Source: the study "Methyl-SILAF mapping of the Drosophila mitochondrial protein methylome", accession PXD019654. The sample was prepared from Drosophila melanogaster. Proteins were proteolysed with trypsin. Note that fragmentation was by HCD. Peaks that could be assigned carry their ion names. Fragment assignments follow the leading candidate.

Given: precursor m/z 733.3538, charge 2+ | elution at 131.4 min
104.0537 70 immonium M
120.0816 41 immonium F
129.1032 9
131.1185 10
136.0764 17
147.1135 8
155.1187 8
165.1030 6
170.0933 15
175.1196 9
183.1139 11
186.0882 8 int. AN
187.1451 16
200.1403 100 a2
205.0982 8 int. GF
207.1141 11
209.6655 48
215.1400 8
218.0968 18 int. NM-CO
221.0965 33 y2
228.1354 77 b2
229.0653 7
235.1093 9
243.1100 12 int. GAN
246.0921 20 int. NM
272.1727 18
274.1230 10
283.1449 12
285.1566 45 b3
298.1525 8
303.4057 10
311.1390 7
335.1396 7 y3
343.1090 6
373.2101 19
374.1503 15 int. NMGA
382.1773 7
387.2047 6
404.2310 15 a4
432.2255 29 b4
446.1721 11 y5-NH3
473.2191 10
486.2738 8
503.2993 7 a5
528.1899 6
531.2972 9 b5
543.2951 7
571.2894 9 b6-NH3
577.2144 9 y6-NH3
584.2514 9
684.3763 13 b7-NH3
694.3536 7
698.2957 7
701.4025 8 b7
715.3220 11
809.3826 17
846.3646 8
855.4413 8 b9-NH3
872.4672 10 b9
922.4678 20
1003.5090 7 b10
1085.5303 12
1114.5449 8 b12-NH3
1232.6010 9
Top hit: NIGFVGLGNMGANMA, very strong
PTMs: none
Calculated monoisotopic mass: 1464.6854 Da
Precursor mass error: +5.2 ppm
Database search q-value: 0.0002
Residues whose order the peaks leave open: N1-I2, G6-L7, G8-N9, G11-A12, M14-A15